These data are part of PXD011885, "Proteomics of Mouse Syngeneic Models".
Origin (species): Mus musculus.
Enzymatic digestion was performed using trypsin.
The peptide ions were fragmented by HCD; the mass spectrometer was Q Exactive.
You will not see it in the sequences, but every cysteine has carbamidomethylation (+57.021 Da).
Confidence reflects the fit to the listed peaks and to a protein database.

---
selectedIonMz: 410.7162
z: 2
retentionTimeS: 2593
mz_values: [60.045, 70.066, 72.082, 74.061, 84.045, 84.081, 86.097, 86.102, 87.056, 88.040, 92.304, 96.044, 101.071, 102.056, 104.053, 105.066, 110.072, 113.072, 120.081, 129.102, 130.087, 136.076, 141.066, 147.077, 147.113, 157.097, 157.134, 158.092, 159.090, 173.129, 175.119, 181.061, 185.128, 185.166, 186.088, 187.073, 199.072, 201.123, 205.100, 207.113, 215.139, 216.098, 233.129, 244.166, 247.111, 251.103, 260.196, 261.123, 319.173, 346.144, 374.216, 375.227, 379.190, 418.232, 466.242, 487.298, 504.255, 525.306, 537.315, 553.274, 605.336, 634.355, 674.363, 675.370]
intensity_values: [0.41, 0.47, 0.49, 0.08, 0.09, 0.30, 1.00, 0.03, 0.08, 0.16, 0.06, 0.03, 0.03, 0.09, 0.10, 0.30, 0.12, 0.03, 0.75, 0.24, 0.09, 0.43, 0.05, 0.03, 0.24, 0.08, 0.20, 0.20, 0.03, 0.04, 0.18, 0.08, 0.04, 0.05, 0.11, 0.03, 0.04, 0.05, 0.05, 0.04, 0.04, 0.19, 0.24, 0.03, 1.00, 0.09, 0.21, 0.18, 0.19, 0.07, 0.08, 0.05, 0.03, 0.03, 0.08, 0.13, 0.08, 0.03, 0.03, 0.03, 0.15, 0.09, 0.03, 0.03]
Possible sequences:
* SQMVDLK (85%)
Monoisotopic mass: 819.4160 Da
Explained intensity: 39%
From protein: F-box only protein 6 (Fbxo6, Q9QZN4)
Observed mass: 819.418 Da
Matched peaks: 86.097 immonium L/I; 72.082 immonium V; 60.045 a1+; 84.081 immonium K-NH3; 147.113 y1+; 129.102 y1-H2O+; 260.196 y2+; 216.098 b2+; 88.040 immonium D; 605.336 y5+; 104.053 immonium M; 130.087 y1-NH3+; 84.045 immonium Q-NH3; 346.144 internal MVD; 375.227 y3+; 199.072 b2-NH3+; 101.071 immonium Q